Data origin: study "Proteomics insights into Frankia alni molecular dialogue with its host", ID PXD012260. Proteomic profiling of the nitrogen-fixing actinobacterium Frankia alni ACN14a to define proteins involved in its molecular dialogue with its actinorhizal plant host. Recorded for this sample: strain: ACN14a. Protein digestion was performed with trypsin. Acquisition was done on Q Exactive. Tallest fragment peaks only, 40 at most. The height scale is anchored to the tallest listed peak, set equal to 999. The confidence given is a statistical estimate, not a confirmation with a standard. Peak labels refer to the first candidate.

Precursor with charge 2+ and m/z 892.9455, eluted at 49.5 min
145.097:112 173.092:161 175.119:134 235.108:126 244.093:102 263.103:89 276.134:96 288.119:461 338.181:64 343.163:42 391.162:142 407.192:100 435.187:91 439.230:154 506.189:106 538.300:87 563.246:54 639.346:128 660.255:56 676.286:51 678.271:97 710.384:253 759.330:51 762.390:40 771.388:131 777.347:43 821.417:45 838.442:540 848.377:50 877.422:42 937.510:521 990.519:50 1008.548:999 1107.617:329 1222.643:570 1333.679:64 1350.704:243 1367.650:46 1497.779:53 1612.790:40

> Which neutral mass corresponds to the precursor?
The expression (m/z − 1.00728) × 2 evaluates to 1783.876 Da.

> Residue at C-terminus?
Arginine, written R.

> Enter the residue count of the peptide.
Residues: 16.

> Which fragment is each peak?
175.119 y1; 338.181 y2; 439.230 y3; 538.300 y4; 639.346 y5; 710.384 y6; 838.442 y7; 937.510 y8; 1008.548 y9; 1107.617 y10; 1222.643 y11; 1350.704 y12; 1497.779 y13; 1612.790 y14; 173.092 b2; 288.119 b3; 435.187 b4; 563.246 b5; 678.271 b6; 777.347 b7; 848.377 b8; 821.417 y7-NH3; 1333.679 y12-NH3; 759.330 b7-H2O; 145.097 a2; 407.192 a4; 235.108 internal DF-CO; 244.093 internal QD; 263.103 internal DF; 276.134 internal FQ; 343.163 internal QDV; 391.162 internal DFQ; 506.189 internal DFQD

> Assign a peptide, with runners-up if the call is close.
TADFQDVAVQATVTYR
Match confidence: secure

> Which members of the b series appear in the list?
b2, b3, b4, b5, b6, b7 and b8.